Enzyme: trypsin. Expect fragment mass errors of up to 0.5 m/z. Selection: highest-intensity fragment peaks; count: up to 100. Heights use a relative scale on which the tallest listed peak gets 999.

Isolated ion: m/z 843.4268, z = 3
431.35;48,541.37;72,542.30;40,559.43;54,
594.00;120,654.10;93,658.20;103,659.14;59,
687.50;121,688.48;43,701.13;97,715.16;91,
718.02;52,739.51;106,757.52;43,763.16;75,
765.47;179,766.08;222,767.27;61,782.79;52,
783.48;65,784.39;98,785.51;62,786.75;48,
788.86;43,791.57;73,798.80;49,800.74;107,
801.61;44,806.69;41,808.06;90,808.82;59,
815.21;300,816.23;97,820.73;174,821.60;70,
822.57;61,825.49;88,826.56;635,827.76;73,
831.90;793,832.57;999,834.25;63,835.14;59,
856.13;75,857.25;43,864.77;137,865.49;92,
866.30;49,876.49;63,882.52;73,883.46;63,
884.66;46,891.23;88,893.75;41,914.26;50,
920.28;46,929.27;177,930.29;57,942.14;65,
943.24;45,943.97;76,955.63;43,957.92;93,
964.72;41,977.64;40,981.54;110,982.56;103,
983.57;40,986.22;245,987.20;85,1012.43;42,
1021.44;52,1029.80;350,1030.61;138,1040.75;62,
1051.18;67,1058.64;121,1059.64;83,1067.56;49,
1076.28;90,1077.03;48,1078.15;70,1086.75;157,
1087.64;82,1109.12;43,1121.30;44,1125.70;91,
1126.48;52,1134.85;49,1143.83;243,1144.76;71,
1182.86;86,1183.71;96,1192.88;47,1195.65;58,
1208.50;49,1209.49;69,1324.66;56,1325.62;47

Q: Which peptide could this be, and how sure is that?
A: QNNNSNEVVTLEKEEIQQAVNK - firm

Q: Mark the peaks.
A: 1029.80 y(18)++; 815.21 y(14)++; 986.22 y(17)++; 1143.83 y(20)++; 765.47 y(13)++; 929.27 y(16)++; 1086.75 y(19)++; 864.77 y(15)++; 687.50 y(6); 1058.64 y(9); 594.00 y(10)++; 981.54 b(9)-H2O; 800.74 b(14)++ or y(7); 784.39 b(7)-NH3; 715.16 y(12)++; 1125.70 b(20)-H2O++; 1076.28 b(19)-H2O++; 1182.86 b(21)-H2O++; 1059.64 y(9) iso1; 785.51 b(7)-NH3 iso1; 559.43 y(5); 431.35 y(4); 688.48 y(6) iso1